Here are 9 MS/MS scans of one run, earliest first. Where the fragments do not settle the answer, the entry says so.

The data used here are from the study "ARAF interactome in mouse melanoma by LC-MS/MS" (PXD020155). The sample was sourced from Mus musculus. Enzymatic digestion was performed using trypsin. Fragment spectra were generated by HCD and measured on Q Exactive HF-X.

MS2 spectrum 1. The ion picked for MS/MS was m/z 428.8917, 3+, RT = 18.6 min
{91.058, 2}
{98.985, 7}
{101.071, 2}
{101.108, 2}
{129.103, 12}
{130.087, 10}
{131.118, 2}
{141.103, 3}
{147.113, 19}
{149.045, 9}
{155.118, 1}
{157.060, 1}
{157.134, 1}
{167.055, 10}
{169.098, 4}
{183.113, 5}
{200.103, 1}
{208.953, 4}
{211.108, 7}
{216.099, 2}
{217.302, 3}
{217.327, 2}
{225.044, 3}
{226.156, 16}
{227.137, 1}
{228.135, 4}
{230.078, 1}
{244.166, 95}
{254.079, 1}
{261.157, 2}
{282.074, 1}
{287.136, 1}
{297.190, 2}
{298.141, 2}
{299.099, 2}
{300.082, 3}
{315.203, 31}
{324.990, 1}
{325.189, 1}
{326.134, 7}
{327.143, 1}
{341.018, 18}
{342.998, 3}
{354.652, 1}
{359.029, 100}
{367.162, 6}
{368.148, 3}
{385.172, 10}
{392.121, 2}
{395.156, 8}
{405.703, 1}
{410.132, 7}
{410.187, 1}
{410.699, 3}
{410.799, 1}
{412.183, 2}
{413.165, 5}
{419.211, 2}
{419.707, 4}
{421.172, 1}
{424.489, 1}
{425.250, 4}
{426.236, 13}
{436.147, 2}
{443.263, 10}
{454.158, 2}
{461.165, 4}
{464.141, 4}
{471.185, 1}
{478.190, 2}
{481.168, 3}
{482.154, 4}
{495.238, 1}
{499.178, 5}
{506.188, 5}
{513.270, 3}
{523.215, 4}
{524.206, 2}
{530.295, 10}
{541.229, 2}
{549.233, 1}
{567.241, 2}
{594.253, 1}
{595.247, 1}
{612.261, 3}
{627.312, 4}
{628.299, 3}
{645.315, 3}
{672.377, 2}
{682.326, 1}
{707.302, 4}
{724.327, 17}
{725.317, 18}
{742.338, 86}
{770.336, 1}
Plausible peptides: unknown
Observed mass: 1283.653 Da

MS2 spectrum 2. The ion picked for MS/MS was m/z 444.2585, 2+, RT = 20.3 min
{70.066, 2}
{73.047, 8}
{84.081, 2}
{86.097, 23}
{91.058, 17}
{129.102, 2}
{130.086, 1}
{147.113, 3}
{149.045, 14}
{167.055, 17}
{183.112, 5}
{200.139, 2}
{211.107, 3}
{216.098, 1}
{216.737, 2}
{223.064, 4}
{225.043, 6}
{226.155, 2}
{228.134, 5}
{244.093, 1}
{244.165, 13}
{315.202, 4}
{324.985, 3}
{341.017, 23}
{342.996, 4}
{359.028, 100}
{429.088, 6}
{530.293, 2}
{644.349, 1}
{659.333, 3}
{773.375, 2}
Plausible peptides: unidentified
Observed mass: 886.502 Da

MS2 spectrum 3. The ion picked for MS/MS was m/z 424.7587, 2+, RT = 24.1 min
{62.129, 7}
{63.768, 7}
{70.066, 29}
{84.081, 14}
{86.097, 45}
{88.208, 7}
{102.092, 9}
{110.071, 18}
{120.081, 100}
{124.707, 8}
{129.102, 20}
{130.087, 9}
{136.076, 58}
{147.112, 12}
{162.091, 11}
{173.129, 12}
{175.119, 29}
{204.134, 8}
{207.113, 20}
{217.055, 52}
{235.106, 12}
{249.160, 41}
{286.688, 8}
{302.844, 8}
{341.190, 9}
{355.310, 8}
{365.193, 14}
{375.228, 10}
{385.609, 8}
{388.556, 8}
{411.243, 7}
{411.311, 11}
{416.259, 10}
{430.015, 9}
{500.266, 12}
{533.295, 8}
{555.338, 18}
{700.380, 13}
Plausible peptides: unknown
Observed mass: 847.503 Da

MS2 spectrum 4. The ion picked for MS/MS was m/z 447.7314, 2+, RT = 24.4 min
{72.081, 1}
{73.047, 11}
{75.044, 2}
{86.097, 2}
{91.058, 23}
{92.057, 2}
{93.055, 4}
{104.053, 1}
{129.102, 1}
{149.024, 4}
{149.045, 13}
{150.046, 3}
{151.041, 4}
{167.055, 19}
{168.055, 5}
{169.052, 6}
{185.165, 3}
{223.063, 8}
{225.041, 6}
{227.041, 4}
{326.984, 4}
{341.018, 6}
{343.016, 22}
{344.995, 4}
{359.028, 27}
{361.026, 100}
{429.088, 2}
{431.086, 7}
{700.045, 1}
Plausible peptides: none found
Observed mass: 893.448 Da

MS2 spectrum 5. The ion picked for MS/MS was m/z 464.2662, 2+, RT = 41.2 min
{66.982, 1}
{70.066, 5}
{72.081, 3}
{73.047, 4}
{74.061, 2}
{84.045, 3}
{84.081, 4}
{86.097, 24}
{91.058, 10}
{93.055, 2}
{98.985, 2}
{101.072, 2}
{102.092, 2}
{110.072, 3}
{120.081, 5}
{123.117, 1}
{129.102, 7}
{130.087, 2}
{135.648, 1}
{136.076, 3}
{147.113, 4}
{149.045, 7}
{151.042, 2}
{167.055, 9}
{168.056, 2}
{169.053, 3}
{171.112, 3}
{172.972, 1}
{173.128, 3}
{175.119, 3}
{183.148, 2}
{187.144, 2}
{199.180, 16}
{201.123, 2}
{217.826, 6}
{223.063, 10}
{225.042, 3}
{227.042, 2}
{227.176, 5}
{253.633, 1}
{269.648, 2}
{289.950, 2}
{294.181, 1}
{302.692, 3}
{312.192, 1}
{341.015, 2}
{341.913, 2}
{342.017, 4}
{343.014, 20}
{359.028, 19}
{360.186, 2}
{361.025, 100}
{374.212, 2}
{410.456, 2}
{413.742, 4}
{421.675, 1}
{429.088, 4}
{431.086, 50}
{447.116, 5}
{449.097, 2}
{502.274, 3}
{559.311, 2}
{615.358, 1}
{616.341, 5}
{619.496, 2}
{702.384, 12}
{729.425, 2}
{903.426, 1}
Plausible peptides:
1. TPLGPLSSR 80%
Observed mass: 926.518 Da
Interpreted peaks: imm. L/I 86.097, imm. P 70.066, y6 616.341, y8^2 413.742, y1 175.119, a2 171.112, a1 74.061, y7 729.425, b3 312.192, b3-18 294.181
Likely also present: LLSLQAQR [z=2] - b2 227.176, y3 374.212, y4 502.274, y5 615.358, y6 702.384

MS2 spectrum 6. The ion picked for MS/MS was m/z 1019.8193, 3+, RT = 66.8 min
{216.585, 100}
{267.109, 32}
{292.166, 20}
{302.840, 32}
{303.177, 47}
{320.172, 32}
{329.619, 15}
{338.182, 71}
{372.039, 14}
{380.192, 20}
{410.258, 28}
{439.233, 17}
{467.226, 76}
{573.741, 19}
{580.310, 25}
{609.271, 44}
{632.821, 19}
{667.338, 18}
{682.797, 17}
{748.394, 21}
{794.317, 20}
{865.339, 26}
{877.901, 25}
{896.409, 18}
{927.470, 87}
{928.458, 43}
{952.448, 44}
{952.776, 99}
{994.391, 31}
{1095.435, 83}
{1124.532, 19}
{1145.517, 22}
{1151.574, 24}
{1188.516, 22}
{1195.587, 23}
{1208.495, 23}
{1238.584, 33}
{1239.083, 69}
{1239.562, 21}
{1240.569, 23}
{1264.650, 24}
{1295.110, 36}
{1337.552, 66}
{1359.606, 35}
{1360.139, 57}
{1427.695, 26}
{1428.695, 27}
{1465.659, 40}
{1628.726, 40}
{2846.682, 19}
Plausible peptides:
1. SIHELSVEQQLYYKEITEACVGSCEAK 90%
Modified residues: none
Molecular formula: C132H209N33O46S2
From protein: Transcription initiation factor TFIID subunit 6 (Taf6, Q62311)
Taxon: Mus musculus
Observed mass: 3056.436 Da
Interpreted peaks: b4 467.226, b3 338.182, b3-18 320.172, b12+i 1428.695, b12 1427.695, b5 580.310, b10 1151.574, b11 1264.650, y22^2 1239.562, b7-18 748.394, int IHE 380.192, b11^2 632.821, b6 667.338, b8-18^2 439.233

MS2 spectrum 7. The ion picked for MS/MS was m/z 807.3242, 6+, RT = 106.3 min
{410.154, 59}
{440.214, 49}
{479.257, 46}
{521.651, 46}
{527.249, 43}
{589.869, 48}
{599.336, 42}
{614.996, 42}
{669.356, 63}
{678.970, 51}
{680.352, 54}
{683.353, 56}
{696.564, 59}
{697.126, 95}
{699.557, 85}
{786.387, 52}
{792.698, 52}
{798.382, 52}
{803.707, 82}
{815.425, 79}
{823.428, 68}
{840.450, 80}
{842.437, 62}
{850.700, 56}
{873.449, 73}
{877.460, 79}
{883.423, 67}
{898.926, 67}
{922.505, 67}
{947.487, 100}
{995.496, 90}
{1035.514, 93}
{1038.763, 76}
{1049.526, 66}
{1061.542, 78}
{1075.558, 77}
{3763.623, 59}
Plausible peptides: unidentified
Observed mass: 4837.902 Da

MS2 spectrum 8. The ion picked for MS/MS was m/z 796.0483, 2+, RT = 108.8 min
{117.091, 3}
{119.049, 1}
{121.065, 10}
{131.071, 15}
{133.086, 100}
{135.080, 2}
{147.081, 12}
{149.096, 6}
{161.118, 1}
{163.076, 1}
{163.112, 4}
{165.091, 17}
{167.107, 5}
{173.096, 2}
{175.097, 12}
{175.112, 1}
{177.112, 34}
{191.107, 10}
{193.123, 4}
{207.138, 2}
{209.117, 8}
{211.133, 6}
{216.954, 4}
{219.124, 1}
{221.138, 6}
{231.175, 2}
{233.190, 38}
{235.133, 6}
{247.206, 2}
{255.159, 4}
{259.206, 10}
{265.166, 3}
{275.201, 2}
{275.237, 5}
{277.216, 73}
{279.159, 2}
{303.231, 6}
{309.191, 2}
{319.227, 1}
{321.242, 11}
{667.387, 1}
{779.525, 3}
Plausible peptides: no reliable match
Observed mass: 1590.082 Da

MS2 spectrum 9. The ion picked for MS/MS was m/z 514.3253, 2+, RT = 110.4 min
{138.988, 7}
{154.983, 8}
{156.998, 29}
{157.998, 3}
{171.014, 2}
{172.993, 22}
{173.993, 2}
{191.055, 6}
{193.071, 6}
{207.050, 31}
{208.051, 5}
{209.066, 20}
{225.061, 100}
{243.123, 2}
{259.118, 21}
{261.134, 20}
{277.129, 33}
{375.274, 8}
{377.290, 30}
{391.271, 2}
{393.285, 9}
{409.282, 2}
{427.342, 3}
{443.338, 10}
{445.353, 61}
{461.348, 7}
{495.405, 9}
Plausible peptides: not identified
Observed mass: 1026.636 Da